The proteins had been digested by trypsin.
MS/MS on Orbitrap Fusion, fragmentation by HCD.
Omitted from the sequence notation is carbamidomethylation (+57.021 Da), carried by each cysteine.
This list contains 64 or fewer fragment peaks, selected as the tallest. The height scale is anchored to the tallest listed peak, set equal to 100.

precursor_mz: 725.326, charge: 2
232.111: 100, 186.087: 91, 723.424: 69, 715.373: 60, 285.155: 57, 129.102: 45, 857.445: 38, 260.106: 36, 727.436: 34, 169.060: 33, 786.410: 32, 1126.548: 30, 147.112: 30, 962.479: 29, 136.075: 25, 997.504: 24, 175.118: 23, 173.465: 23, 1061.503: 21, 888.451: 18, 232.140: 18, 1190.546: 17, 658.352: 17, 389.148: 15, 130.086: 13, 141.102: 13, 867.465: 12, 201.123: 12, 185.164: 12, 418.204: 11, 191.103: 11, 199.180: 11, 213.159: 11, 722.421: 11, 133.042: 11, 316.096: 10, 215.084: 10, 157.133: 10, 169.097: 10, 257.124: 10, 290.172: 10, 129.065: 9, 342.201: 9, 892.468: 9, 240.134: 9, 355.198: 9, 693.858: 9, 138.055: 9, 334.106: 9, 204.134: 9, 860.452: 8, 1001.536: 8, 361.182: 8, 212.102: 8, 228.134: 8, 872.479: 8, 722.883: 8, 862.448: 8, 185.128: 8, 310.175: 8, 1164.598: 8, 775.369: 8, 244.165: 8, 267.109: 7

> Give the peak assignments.
232.111 a2
715.373 y7
857.445 y9
260.106 b2
786.410 y8
1126.548 y12-CH4SO
997.504 y11-CH4SO
175.118 y1
1061.503 y11
232.140 y2
1190.546 y12
658.352 y6
389.148 b3
133.042 a1
316.096 internal EGM(ox)-H2O
355.198 internal GPSL
334.106 internal EGM(ox)
361.182 y3

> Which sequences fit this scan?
{"CVEGM(ox)AAGPSLEGR": "99%"}
Likely interfering peptide: GQVYILNKDEGGR/2 at m/z 724.88, with b2 186.087, b3 285.155, y4 418.204, y7 775.369, y8 888.451, y9 1001.536, y10 1164.598